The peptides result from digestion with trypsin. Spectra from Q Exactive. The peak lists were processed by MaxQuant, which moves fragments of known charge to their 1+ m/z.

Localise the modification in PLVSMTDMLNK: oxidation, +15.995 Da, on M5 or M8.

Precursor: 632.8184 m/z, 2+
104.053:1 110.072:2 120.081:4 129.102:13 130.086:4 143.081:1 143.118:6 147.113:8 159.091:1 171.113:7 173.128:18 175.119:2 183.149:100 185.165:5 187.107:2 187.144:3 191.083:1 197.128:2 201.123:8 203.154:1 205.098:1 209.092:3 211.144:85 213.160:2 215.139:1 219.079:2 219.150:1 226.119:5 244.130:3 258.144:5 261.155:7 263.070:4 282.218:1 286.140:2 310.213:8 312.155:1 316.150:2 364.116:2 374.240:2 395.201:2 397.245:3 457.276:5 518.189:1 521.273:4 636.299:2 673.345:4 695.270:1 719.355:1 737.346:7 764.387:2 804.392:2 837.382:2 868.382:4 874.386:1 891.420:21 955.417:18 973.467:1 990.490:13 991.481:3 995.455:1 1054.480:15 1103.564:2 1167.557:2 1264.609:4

For y4 at 521.273, y5 at 636.299 and y6 at 737.346, M8 gives a match and placement on M5 gives none. The modification is located at M8, i.e. PLVSMTDM[Oxidation]LNK.

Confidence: high
Annotation: 104.05: immonium M | 129.10: y1-H2O | 130.09: y1-NH3 | 147.11: y1 | 183.15: a2 | 185.17: int(LV-CO) | 187.11: int(VS) | 191.08: int(SM-CO) | 211.14: b2 | 213.16: int(LV) | 219.08: int(SM) | 244.13: y2-NH3 | 261.16: y2 | 263.07: int(DM[Oxidation]) | 282.22: a3 | 310.21: b3 | 364.12: int(TDM[Oxidation]) | 374.24: y3 | 397.25: b4 | 457.28: y4-CH4SO | 521.27: y4 | 636.30: y5 | 673.35: y6-CH4SO | 737.35: y6 | 804.39: y7-CH4SO | 868.38: y7 | 891.42: y8-CH4SO | 955.42: y8 | 990.49: y9-CH4SO | 1054.48: y9 | 1103.56: y10-CH4SO | 1167.56: y10